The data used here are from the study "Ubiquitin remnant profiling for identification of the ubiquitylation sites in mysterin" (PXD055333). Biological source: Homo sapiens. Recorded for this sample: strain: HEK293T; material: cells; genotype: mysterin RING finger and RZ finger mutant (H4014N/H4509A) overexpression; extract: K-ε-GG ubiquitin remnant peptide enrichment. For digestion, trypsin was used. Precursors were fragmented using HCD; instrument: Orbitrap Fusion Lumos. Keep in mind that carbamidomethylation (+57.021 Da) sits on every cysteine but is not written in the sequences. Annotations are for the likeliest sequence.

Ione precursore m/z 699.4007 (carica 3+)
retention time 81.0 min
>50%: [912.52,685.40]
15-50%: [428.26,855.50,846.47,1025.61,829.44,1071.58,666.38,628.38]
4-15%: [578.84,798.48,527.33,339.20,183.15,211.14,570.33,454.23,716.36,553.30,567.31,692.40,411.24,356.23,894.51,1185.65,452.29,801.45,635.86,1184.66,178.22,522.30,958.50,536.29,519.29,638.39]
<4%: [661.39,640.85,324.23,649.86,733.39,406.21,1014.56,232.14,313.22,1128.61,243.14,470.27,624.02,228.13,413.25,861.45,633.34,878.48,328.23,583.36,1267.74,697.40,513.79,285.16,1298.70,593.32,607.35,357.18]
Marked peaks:
y(2) +GR	232.14
y(4) +PV	428.26
y(5) +V	527.33
y(6) +T	628.38
y(7) +G	685.40
y(8) +I	798.48
y(9) +G	855.50
y(10) +G	912.52
y(11) +I	1025.61
y(12) +K(gg)	1267.74
b(2) +LP	211.14
b(3) +L	324.23
b(4) +Q	452.29
b(5) +D	567.31
b(6) +V	666.38
b(7) +Y	829.44
b(8) +K(gg)	1071.58
b(8)(2+)	536.29
b(9) +I	1184.66
b(11) +GG	1298.70
b(11)(2+)	649.86
y(4)-NH3	411.24
y(10)-H2O	894.51
y(16)-NH3(2+)	878.48
b(11)-H2O(2+)	640.85
b(12)-H2O(2+)	697.40
a(2)	183.15
a(6)	638.39
a(7)	801.45
internal-IGG	228.13
internal-GGIG	285.16
internal-K(gg)I-CO	328.23
internal-PLQ	339.20
internal-K(gg)I	356.23
internal-YK(gg)	406.21
internal-K(gg)IG	413.25
internal-PLQD	454.23
internal-K(gg)IGG	470.27
internal-YK(gg)I	519.29
internal-PLQDV	553.30
internal-PLQDVY	716.36
Potential peptides: {"LPLQDVYK(gg)IGGIGTVPVGR": 0.99}
Chemical formula: C95H158N26O27
Error: +0.6 ppm
Bonds covered: 15 of 18
Neutral mass: 2095.180 Da
Order not shown by the fragments: L1-P2, P16-V17, G18-R19